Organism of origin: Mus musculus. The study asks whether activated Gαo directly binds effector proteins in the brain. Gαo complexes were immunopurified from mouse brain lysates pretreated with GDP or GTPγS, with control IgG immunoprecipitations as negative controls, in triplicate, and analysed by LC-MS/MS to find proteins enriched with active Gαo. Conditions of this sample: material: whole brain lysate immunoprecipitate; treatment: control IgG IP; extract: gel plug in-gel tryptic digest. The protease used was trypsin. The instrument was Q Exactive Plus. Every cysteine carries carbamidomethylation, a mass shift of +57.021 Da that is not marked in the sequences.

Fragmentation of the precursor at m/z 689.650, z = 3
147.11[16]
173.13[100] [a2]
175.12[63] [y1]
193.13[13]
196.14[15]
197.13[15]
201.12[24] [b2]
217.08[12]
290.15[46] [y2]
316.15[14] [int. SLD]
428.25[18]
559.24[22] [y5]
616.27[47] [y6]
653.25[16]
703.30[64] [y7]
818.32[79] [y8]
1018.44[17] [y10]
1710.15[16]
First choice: TVSQQSFDGVSLDSGGPDDR
Conf.: 90%
Other candidates: none in contention
Molecular formula: C84H131N25O36
Explained intensity: 80%
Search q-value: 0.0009
Protein: MKIAA4127 protein (Bltp3a, Q570Z6)
Order not fixed by the main ion series: T1-V2, S3-V10, S11-L12, G16-D18